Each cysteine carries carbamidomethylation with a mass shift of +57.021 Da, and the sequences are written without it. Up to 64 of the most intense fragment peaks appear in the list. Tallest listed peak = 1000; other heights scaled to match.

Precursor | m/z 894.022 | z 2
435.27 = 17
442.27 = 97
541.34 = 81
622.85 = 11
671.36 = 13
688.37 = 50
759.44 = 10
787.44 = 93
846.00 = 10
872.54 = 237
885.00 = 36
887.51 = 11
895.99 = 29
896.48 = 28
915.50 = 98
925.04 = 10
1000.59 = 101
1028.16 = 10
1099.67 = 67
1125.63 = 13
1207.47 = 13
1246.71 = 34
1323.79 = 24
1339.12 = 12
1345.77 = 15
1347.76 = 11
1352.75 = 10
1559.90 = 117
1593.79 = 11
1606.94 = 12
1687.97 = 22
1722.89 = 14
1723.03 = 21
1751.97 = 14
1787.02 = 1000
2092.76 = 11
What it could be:
1. VQK[hydroxyisobutyryl]VM[Oxidation]VQPINLIFR, 0.90
Formula: C82H139N21O21S | Monoisotopic mass: 1786.0175 Da | Intensity explained: 89% | Backbone bonds with an ion: 9 of 13 | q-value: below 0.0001 | Protein: Small nuclear ribonucleoprotein E (Snrpe, P62305) | Species: Mus musculus | Measured neutral mass: 1786.029 Da
Annotated peaks: 1787.02 p, 872.54 y7, 1559.90 y12, 1000.59 y8, 915.50 b7, 442.27 b3, 787.44 b6, 541.34 b4, 1099.67 y9, 688.37 b5, 885.00 p-H2O²⁺, 1246.71 y10, 1687.97 y13, 435.27 y3, 1345.77 y11, 1125.63 b9, 887.51 a7, 1352.75 b11, 759.44 a6

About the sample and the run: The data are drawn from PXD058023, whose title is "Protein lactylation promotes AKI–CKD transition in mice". Organism: Mus musculus. The study asks whether protein lactylation drives the transition from acute kidney injury to chronic kidney disease in mice. Severe and moderate ischemic AKI models (35 or 25 min bilateral renal ischemia) were compared, and the lactylome of kidney tissue was profiled over time after injury. The sample: material: kidney. Protease: trypsin. Instrument = timsTOF Pro. Fragments with a clear isotope pattern were recalculated as singly charged ions.